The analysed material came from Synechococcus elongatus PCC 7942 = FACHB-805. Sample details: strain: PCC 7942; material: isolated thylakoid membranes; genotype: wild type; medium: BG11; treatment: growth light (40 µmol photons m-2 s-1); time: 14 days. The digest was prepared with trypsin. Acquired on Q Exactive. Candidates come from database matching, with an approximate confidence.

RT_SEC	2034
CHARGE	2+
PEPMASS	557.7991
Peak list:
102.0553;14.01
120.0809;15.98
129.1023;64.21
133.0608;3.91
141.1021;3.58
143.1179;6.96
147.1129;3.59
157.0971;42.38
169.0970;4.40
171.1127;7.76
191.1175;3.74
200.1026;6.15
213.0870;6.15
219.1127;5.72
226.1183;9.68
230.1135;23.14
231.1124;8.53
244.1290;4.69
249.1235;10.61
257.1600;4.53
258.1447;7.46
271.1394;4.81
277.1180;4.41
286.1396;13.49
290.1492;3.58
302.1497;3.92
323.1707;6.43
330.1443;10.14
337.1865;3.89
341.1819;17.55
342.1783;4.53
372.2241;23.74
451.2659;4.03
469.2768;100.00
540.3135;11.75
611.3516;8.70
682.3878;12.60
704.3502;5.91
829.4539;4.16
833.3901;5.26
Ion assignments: y(1) +K (147.11), y(3) +PQ (372.22), y(4) +P (469.28), y(5) +A (540.31), y(6) +A (611.35), y(7) +A (682.39), y(8) +F (829.45), b(2) +GV (157.10), b(3) +E (286.14), y(2)-H2O (257.16), y(4)-H2O (451.27), a(2) (129.10), a(3) (258.14), int(AP-CO) (141.10), int(AP) (169.10), int(FA-CO) (191.12), int(FA) (219.11), int(PQ) (226.12), int(EF-CO) (249.12), int(EF) (277.12), int(FAA) (290.15), int(PPQ) (323.17), int(AAPP) (337.19), Imm-E (102.06), Imm-F (120.08)
Likeliest peptide: GVEFAAAPPQK
Match probability: 0.99
Chemical formula: C51H79N13O15
Matched intensity: 76%
Bond coverage: 8 of 10
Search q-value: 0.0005
Precursor neutral mass: 1113.584 Da